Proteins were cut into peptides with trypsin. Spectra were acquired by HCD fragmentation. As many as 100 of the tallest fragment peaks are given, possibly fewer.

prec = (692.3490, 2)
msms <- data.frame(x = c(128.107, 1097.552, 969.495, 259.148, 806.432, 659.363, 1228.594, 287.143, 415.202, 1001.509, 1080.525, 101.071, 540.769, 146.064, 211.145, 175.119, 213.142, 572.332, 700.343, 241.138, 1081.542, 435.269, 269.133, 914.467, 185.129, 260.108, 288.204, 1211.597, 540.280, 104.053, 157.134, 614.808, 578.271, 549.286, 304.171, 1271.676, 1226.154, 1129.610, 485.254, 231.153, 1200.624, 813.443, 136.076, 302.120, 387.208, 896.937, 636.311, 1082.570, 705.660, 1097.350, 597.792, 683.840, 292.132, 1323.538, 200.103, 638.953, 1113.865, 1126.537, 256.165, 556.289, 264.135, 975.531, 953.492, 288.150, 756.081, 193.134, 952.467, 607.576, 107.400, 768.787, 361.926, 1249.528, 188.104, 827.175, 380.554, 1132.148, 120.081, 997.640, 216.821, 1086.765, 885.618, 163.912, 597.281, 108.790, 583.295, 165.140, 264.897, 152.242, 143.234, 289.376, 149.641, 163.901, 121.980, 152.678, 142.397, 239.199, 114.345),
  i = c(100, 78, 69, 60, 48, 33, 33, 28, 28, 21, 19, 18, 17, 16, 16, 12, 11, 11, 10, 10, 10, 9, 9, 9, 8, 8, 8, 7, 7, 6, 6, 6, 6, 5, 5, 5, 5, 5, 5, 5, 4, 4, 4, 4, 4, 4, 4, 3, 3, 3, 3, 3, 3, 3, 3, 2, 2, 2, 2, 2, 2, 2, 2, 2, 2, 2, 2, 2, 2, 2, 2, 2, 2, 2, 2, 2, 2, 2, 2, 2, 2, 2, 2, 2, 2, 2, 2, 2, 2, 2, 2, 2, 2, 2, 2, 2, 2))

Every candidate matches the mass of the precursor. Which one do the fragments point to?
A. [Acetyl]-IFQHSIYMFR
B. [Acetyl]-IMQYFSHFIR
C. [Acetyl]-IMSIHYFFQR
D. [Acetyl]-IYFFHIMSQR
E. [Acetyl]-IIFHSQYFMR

[Acetyl]-IMQYFSHFIR, candidate B. The b and y ions that match come to 4 for A, 15 for B, 6 for C, 3 for D and 3 for E.

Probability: 99%
Annotated peaks: 175.119 [y(1)], 288.204 [y(2)], 435.269 [y(3)], 572.332 [y(4)], 659.363 [y(5)], 806.432 [y(6)], 969.495 [y(7)], 485.254 [y(7)(2+)], 1097.552 [y(8)], 549.286 [y(8)(2+)], 1228.594 [y(9)], 614.808 [y(9)(2+)], 287.143 [b(2)], 415.202 [b(3)], 578.271 [b(4)], 952.467 [y(7)-NH3], 1080.525 [y(8)-NH3], 540.280 [y(8)-H2O(2+)], 540.769 [y(8)-NH3(2+)], 269.133 [b(2)-H2O], 128.107 [a(1)], 259.148 [a(2)], 387.208 [a(3)], 683.840 [p-NH3(2+)], 260.108 [int(MQ)], 264.135 [int(QY-CO)], 292.132 [int(QY)], 101.071 [imm Q], 104.053 [imm M], 120.081 [imm F], 136.076 [imm Y]